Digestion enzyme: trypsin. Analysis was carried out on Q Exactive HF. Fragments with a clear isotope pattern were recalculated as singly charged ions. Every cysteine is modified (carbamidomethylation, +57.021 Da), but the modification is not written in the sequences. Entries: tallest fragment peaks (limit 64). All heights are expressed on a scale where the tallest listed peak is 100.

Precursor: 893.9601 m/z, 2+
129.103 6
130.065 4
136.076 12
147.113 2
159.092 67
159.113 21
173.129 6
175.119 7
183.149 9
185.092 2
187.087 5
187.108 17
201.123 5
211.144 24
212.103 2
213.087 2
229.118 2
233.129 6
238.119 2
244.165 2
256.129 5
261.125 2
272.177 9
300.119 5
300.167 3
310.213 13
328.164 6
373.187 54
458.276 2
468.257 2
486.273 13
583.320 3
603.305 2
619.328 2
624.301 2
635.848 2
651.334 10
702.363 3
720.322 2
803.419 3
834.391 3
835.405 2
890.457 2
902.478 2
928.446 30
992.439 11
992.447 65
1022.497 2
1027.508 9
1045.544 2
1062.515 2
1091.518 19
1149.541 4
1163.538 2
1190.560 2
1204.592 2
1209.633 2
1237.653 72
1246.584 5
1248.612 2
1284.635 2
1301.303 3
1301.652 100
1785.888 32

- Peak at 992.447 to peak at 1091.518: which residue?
  Measured gap 99.071 versus residue mass 99.068: a match to valine (V).

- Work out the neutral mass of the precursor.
  A neutral mass of 1785.906 Da follows from (m/z − 1.00728) × 2.

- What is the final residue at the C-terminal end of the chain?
  R (arginine).

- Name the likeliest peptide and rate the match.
  SVWLPIVPEM[Oxidation]TASNAR
Match confidence: 99%

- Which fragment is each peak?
  175.119 y1; 992.447 y9; 1091.518 y10; 1204.592 y11; 1301.652 y12; 651.334 y12 2+; 187.108 b2; 373.187 b3; 486.273 b4; 583.320 b5; 928.446 y9-CH4SO; 1237.653 y12-CH4SO; 1284.635 y12-NH3; 619.328 y12-CH4SO 2+; 468.257 b4-H2O; 159.113 a2; 458.276 a4; 183.149 internal LP-CO; 211.144 internal LP; 310.213 internal PIV; 159.092 imm(W)

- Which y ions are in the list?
  y1, y9, y10, y11 and y12.

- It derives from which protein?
  Thioredoxin domain-containing protein (SMACR_01003, A0A8S8ZHF7), residues 528 to 543.

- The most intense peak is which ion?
  The m/z 1301.652 peak is y12, meaning the last 12 residues (PIVPEMTASNAR), charge 1+.